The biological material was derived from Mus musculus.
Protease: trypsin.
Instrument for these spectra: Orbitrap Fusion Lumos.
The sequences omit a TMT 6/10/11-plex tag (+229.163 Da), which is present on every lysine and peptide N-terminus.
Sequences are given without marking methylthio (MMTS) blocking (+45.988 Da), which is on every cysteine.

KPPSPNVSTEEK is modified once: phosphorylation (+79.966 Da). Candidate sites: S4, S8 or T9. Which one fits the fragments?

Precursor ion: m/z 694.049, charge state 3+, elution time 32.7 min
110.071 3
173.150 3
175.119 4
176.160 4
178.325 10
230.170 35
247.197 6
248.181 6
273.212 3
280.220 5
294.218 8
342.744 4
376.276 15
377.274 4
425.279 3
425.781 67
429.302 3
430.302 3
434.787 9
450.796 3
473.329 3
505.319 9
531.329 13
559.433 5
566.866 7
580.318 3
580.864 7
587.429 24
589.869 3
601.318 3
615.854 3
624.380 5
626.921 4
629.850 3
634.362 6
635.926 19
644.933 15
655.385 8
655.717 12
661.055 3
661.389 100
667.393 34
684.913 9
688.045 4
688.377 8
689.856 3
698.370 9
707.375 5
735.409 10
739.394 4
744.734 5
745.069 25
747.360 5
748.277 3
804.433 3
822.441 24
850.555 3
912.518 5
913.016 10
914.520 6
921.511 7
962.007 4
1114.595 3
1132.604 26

The modification sits at S4, so the peptide is KPPS(ph)PNVSTEEK. Ion(s) y5+ at 822.441, y6+ at 921.511 and y8+ at 1132.604: match for S4, no match for S8. What is seen for y4+ at 735.409, y5+ at 822.441 and y8+ at 1132.604 fits S4 and does not fit T9.

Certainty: confident, 99%
Marked peaks:
intact tag 230.17
b1++ 294.22
b2++ 342.74
y1+ 376.28
b4-H3PO4++ 425.78
y2+ 505.32
b6-H3PO4++ 531.33
a1+ 559.43
b6++ 580.32
b7-H3PO4++ 580.86
b1+ 587.43
y9-H3PO4++ 601.32
b8-H3PO4++ 624.38
b7++ 629.85
y3+ 634.36
precursor-H3PO4+++ 661.39
precursor-H2O+++ 688.05
precursor-NH3+++ 688.38
y11-H3PO4++ 698.37
y4+ 735.41
y11++ 747.36
y5-H2O+ 804.43
y5+ 822.44
b4-H3PO4+ 850.56
y6+ 921.51
y8-H2O+ 1114.60
y8+ 1132.60